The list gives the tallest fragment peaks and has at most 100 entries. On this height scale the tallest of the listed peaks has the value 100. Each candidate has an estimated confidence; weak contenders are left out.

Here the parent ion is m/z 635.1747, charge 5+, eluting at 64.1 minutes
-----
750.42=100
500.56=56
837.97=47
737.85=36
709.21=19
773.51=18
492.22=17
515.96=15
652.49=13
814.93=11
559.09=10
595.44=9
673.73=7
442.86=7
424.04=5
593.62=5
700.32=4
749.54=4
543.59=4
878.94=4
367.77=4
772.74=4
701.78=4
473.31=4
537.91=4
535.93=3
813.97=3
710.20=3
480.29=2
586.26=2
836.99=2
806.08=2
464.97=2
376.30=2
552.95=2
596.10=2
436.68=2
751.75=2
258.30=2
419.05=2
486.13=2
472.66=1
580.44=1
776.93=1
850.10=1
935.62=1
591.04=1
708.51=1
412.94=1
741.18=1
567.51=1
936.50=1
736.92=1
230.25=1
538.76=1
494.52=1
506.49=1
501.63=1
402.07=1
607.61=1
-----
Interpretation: (tmt)-DK(tmt)IIAADC(cam)AGAEPVIDDIIK(tmt)K(tmt), 0.99
Elemental formula: C130[13C]16H247N29[15N]4O41S | Theoretical neutral mass: 3170.8396 Da | Share of listed intensity explained: 52% | Bonds covered: 10 of 20 | Precursor neutral mass: 3170.837 Da
Fragment assignments: 376.30 is y1, 424.04 is y3(2+), 595.44 is y6(2+), 750.42 is y9(2+), 814.93 is y10(2+), 464.97 is b4(2+), 500.56 is b5(2+), 535.93 is b6(2+), 709.21 is b9(2+), 737.85 is b10(2+)

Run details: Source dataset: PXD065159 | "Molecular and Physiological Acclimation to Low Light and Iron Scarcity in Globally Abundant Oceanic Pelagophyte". This sample is of Pelagomonas calceolata origin. Sample conditions: strain: CCMP1756; material: cells; medium: Aquil synthetic seawater; mixed conditions: iron replete, deplete and resupply at high and low light, day and night, plus pooled reference; fraction: 10. Proteolytic enzyme: trypsin. Note that the data were acquired on LTQ Orbitrap Velos with CID fragmentation. Expect fragment mass errors of up to 0.5 m/z.